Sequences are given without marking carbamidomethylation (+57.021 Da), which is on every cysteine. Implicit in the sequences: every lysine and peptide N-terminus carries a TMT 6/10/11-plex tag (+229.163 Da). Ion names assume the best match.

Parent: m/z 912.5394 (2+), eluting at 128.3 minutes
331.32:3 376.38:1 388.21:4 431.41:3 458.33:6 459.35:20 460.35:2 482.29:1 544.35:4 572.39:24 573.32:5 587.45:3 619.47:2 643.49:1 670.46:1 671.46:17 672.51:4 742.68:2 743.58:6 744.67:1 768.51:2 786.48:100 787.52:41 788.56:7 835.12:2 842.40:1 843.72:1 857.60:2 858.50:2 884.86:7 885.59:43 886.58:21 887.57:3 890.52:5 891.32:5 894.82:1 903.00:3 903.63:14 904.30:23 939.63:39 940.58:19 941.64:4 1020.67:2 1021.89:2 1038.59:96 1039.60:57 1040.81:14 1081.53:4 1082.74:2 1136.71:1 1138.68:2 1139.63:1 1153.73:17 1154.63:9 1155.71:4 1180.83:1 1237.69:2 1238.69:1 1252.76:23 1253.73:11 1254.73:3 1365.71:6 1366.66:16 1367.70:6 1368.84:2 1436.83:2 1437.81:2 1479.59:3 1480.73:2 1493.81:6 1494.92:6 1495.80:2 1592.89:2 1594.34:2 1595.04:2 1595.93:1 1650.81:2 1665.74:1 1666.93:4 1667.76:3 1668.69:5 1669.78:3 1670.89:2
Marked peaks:
458.33 → y4
587.45 → y5
743.58 → y7
939.63 → y9
1038.59 → y10
1153.73 → y11
1252.76 → y12
1365.71 → y13
1493.81 → y15
331.32 → b1
388.21 → b2
459.35 → b3
572.39 → b4
671.46 → b5
786.48 → b6
885.59 → b7
1081.53 → b9
1138.68 → b10
1237.69 → b11
1366.66 → b12
1020.67 → y10-H2O
768.51 → b6-H2O
431.41 → a3
544.35 → a4
903.63 → parent-H2O++
904.30 → parent-NH3++
460.35 → b3 M+1
573.32 → b4 M+1
672.51 → b5 M+1
744.67 → y7 M+1
787.52 → b6 M+1
886.58 → b7 M+1
940.58 → y9 M+1
1039.60 → y10 M+1
1139.63 → b10 M+1
1154.63 → y11 M+1
1238.69 → b11 M+1
1253.73 → y12 M+1
1367.70 → b12 M+1
1494.92 → y15 M+1
Possible sequences:
#1 TGAIVDVPVGVELLGR (0.99)
Modifications: only the fixed ones
Formula: C79[13C]4H143N20[15N]O24
Mass error: -4.2 ppm
Backbone bonds with an ion: 11 of 15
Taxon: Sparus aurata
Measured neutral mass: 1823.064 Da
Stretches of unproven order: P8-V9, L13-R16

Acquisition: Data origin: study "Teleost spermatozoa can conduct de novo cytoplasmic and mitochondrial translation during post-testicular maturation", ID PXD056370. Organism of origin: Sparus aurata. enzyme=trypsin. Fragmentation method: CID. MS2 resolution: low (0.5 m/z tolerance).